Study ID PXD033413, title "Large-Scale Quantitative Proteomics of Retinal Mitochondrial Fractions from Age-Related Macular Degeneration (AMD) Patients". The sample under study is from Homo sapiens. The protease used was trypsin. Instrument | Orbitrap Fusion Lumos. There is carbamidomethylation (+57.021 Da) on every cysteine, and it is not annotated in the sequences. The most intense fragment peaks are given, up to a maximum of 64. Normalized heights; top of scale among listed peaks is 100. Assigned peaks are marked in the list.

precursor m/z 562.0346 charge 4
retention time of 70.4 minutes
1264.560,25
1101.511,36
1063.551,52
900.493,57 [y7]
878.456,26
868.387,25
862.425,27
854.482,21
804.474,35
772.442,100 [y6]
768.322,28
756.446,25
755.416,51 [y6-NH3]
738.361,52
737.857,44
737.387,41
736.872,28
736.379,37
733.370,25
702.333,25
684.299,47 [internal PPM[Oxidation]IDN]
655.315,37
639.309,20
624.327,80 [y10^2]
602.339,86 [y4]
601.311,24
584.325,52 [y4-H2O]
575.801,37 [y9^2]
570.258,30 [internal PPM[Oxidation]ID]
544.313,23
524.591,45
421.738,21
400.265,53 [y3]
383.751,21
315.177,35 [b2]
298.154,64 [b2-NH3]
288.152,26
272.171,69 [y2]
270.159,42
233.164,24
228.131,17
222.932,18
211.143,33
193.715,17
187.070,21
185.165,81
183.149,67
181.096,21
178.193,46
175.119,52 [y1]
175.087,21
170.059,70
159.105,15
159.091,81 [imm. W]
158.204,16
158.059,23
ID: WKPPM[Oxidation]IDNPSYQGIW[Oxidation]KPR
Conf.: moderate